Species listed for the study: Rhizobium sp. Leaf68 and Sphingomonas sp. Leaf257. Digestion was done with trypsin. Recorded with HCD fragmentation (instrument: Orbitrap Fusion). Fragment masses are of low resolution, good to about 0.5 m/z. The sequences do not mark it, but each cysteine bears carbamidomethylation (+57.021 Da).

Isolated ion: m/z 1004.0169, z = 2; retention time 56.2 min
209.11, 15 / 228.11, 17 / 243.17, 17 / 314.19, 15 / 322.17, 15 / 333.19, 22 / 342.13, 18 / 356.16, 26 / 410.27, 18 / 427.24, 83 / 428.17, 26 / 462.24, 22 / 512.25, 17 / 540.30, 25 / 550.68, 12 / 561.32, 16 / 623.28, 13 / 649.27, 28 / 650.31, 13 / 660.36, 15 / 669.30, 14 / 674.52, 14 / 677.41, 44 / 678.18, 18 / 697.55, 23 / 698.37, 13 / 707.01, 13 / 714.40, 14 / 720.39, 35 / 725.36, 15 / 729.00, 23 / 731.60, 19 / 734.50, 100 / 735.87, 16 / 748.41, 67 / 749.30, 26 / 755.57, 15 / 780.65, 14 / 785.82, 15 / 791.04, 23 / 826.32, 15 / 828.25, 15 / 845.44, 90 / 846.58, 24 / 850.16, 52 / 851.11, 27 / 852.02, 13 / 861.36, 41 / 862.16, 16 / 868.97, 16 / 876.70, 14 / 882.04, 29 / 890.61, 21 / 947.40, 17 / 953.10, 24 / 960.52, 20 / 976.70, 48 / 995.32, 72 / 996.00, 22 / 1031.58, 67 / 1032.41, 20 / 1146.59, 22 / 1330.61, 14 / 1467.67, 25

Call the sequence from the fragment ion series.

A neutral mass of 2006.019 Da follows from the precursor at m/z 1004.0169 with charge 2+.

y series from the C-terminal end, starting value H2O + H+ (19.018):
y? 333.19: +314.17 = possibly K/Q + W (order not shown)
y? 462.24: +129.05 = E
y? 561.32: +99.08 = V
y? 674.52: +113.20 = L/I
y? 845.44: +170.92 = possibly G + N (order not shown)
y? 960.52: +115.08 = D
y? 1031.58: +71.06 = A
y? 1146.59: +115.01 = D
y? 1330.61: +184.02 = possibly A + L/I, or P + S (order not shown)
y? 1467.67: +137.06 = H
From the final y ion to the full peptide (MH+): 539.36 = an unresolved gap

Take a proton (1.007) as the start and read the b series from the N-terminus:
b2 228.11: +227.10 = possibly A + R, or K/Q + V, or L/I + N (order not shown)
b3 356.16: +128.05 = K/Q
b4 427.24: +71.08 = A
b5 540.30: +113.06 = L/I
b6 677.41: +137.11 = H
b7 748.41: +71.00 = A
b8 861.36: +112.95 = L/I
b9 976.70: +115.34 = D

Putting the steps together: [227.10 Da](K/Q)ALHALDAD[170.92 Da]LVE[314.17 Da]. This is not a full sequence. Any L could be I.

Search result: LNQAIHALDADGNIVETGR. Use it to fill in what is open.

227.10: LN, 227.127 by calculation
170.92: GN, 171.064 by calculation
314.17: TGR, 314.170 by calculation
Total: 2006.018 Da calculated, 2006.019 Da from the precursor.

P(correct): 99%
Peak labels: 734.50 = y14^2; 845.44 = y8; 427.24 = b4; 995.32 = prec-18^2; 748.41 = b7; 1031.58 = y10; 976.70 = b9; 677.41 = b6; 861.36 = b8; 720.39 = a7; 749.30 = b7+i; 428.17 = b4+i; 356.16 = b3; 1467.67 = y14; 540.30 = b5; 846.58 = y8+i; 791.04 = y15^2; 333.19 = y3; 462.24 = y4; 1146.59 = y11; 890.61 = y17^2; 1032.41 = y10+i; 960.52 = y9; 410.27 = b4-17; 512.25 = a5; 228.11 = b2; 947.40 = y18^2; 862.16 = b8+i; 561.32 = y5; 660.36 = b6-17; 1330.61 = y13; 674.52 = y6